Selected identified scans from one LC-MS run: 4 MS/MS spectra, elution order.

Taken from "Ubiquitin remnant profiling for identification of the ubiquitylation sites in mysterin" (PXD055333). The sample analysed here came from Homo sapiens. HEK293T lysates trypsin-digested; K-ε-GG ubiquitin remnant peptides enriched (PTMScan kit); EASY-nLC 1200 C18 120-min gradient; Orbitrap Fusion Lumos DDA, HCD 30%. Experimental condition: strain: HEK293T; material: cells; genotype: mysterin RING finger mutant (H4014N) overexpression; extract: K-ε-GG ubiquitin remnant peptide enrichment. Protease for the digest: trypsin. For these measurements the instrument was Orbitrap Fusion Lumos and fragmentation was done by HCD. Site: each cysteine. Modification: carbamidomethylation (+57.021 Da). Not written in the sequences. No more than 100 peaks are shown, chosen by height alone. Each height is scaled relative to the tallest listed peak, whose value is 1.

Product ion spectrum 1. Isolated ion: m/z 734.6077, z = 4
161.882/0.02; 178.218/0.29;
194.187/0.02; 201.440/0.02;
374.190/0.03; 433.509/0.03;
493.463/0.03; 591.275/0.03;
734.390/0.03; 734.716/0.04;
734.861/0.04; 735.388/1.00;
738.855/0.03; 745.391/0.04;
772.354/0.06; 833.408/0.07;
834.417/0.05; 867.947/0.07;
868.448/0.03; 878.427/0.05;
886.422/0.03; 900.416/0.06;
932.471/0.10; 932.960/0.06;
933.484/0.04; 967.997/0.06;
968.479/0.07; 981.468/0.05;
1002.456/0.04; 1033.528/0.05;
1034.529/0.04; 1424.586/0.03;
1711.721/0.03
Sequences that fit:
1) ELRDEEQTAESIKNQMTVK[GG]EWEK - fairly high, 90%
Calculated monoisotopic mass: 2934.4029 Da
Error: -0.4 ppm
Cleavages seen: 9 of 22
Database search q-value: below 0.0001
Source protein: DNA replication licensing factor MCM6 (MCM6, Q14566)
Order not fixed by the main ion series: E1-E6, A9-E10, S11-Q15, E20-K23
Ion assignments: 591.275 is y4 | 772.354 is b6 | 833.408 is y5 | 834.417 is y5 isotope | 867.947 is y13++ | 868.448 is y13++ isotope | 886.422 is b15++ | 900.416 is b7 | 932.471 is y6 | 967.997 is y15++ | 1002.456 is b17++ | 1033.528 is y7 | 1034.529 is y7 isotope

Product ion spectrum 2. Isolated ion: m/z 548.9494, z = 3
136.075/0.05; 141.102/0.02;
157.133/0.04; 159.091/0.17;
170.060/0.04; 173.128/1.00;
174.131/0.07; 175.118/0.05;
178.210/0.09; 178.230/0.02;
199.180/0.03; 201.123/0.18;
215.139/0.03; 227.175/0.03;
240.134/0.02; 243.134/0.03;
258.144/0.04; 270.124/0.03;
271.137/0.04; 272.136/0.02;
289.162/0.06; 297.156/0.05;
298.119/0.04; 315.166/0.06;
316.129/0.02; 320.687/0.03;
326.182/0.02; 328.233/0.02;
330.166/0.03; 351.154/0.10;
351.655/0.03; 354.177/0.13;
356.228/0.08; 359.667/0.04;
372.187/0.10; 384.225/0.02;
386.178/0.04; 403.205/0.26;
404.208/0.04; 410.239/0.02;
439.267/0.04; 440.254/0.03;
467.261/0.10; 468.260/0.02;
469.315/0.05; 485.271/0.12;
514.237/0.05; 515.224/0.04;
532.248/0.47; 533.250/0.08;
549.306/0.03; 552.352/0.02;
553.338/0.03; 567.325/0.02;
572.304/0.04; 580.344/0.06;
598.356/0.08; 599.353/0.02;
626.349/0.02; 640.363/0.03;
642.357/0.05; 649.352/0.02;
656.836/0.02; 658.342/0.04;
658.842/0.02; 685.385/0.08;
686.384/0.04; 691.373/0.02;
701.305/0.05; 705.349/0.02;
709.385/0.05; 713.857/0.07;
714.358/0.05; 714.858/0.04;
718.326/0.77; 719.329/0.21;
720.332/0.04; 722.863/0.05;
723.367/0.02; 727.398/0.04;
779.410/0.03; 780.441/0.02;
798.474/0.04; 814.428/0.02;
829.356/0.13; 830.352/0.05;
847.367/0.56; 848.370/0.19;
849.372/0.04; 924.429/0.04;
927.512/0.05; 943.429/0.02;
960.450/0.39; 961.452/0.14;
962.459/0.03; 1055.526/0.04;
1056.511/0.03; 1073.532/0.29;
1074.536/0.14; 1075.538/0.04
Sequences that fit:
1) SIEK[GG]LLEWENNR - high, 99%
Calculated monoisotopic mass: 1643.8267 Da
Error: -0.2 ppm
Cleavages seen: 11 of 11
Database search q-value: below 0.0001
Source protein: Cysteine-rich hydrophobic domain-containing protein 2 (CHIC2, Q9UKJ5)
Order not fixed by the main ion series: none
Ion assignments: 159.091 is immonium W | 173.128 is a2 | 174.131 is a2 isotope | 175.118 is y1 | 199.180 is internal LL-CO | 201.123 is b2 | 215.139 is internal IE-CO | 227.175 is internal LL | 243.134 is internal IE | 272.136 is y2-NH3 | 289.162 is y2 | 298.119 is internal EW-H2O | 316.129 is internal EW | 328.233 is internal K[GG]L-CO | 330.166 is b3 | 351.154 is y5-NH3++ | 351.655 is y5-NH3++ isotope | 354.177 is internal EK[GG]-H2O | 356.228 is internal K[GG]L | 359.667 is y5++ | 372.187 is internal EK[GG] | 386.178 is y3-NH3 | 403.205 is y3 | 404.208 is y3 isotope | 467.261 is internal IEK[GG]-H2O | 469.315 is internal K[GG]LL | 485.271 is internal IEK[GG] | 514.237 is y4-H2O | 515.224 is y4-NH3 | 532.248 is y4 | 533.250 is y4 isotope | 572.304 is b4 | 598.356 is internal IEK[GG]L | 658.342 is y9++ | 658.842 is y9++ isotope | 685.385 is b5 | 686.384 is b5 isotope | 701.305 is y5-NH3 | 713.857 is y10-H2O++ | 714.358 is y10-H2O++ isotope | 714.858 is y10-H2O++ 2nd isotope | 718.326 is y5 | 719.329 is y5 isotope | 720.332 is y5 2nd isotope | 722.863 is y10++ | 723.367 is y10++ isotope | 779.410 is y11++ | 798.474 is b6 | 829.356 is y6-H2O | 847.367 is y6 | 848.370 is y6 isotope | 849.372 is y6 2nd isotope | 927.512 is b7 | 943.429 is y7-NH3 | 960.450 is y7 | 961.452 is y7 isotope | 962.459 is y7 2nd isotope | 1055.526 is y8-H2O | 1056.511 is y8-NH3 | 1073.532 is y8 | 1074.536 is y8 isotope | 1075.538 is y8 2nd isotope

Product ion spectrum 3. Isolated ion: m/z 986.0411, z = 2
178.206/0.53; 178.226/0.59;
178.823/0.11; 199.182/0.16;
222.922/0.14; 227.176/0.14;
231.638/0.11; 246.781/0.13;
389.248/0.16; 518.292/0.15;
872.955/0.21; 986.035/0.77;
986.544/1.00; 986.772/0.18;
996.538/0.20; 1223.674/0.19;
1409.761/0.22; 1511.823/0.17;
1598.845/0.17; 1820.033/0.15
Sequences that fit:
1) ILFSTWNLDHIIEK[GG]K - fairly high, 85%
Calculated monoisotopic mass: 1970.0625 Da
Error: +2.6 ppm
Cleavages seen: 6 of 14
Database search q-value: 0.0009
Source protein: DNA fragmentation factor subunit beta (DFFB, O76075)
Order not fixed by the main ion series: F3-T5, N7-L8, D9-I12, K14-K15
Ion assignments: 199.182 is a2 | 227.176 is b2 | 389.248 is y2 | 518.292 is y3 | 872.955 is y13++ | 986.035 is prec++ | 986.544 is prec++ isotope | 996.538 is y7 | 1223.674 is y9 | 1409.761 is y10

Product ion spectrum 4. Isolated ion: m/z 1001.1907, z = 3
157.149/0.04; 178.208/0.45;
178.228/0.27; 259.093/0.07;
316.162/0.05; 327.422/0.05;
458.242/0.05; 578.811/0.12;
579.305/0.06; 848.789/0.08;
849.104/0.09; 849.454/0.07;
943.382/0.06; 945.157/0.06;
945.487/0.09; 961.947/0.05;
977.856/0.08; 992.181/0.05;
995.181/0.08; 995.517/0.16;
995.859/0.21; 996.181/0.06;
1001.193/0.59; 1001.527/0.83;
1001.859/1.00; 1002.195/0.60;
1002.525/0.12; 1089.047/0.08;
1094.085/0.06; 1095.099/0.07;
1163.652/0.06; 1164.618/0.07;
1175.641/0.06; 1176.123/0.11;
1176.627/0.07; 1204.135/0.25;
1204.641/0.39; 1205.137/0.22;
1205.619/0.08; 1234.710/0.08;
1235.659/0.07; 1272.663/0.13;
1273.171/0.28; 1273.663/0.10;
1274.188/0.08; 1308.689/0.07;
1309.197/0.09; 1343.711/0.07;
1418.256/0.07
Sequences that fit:
1) APFAAHGYGAFLTLSILDRYYTPTISR - fairly high, 90%
Calculated monoisotopic mass: 3000.5498 Da
Error: +0.2 ppm
Cleavages seen: 8 of 26
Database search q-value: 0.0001
Source protein: Proteasome subunit beta type-2 (PSMB2, P49721)
Order not fixed by the main ion series: A1-P2, G9-T13, L14-D18, R19-R27
Ion assignments: 316.162 is b3 | 458.242 is b5 | 578.811 is y9++ | 849.454 is y14++ | 945.157 is y25+++ | 945.487 is y25+++ isotope | 995.181 is prec-H2O+++ | 995.517 is prec-NH3+++ | 995.859 is prec-NH3+++ isotope | 1001.193 is prec+++ | 1001.527 is prec+++ isotope | 1001.859 is prec+++ 2nd isotope | 1002.195 is prec+++ 3rd isotope | 1094.085 is y19++ | 1175.641 is y20++ | 1204.135 is y21++ | 1204.641 is y21++ isotope | 1205.137 is y21++ 2nd isotope | 1272.663 is y22++ | 1273.171 is y22++ isotope | 1273.663 is y22++ 2nd isotope | 1343.711 is y24++